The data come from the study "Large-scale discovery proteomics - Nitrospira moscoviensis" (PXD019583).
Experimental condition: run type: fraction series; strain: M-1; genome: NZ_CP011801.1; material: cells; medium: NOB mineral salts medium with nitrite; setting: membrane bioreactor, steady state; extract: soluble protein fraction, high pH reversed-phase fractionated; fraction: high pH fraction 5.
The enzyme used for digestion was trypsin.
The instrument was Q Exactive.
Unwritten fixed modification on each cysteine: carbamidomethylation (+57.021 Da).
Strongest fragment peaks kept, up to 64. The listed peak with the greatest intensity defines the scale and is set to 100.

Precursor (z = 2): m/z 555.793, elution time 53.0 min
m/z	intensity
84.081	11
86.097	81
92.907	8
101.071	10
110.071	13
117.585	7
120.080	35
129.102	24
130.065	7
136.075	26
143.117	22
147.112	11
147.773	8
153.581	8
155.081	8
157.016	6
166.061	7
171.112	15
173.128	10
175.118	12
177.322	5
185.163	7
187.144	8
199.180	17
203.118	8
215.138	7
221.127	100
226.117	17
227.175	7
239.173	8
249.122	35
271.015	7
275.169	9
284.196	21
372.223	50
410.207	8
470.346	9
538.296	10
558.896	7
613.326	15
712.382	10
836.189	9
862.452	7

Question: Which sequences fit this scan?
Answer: TFLETFPQK 0.98

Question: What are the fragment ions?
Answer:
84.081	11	imm K-NH3
86.097	81	imm L/I
92.907	8	n/a
101.071	10	imm Q
110.071	13	n/a
117.585	7	n/a
120.080	35	imm F
129.102	24	y1-H2O
130.065	7	n/a
136.075	26	n/a
143.117	22	n/a
147.112	11	y1
147.773	8	n/a
153.581	8	n/a
155.081	8	n/a
157.016	6	n/a
166.061	7	n/a
171.112	15	n/a
173.128	10	n/a
175.118	12	n/a
177.322	5	n/a
185.163	7	n/a
187.144	8	n/a
199.180	17	n/a
203.118	8	n/a
215.138	7	n/a
221.127	100	a2
226.117	17	int PQ
227.175	7	n/a
239.173	8	n/a
249.122	35	b2
271.015	7	n/a
275.169	9	y2
284.196	21	n/a
372.223	50	y3
410.207	8	n/a
470.346	9	n/a
538.296	10	n/a
558.896	7	n/a
613.326	15	n/a
712.382	10	n/a
836.189	9	n/a
862.452	7	y7

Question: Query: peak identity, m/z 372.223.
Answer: The ion y3 accounts for m/z 372.223: the last 3 residues (PQK), charge 1+.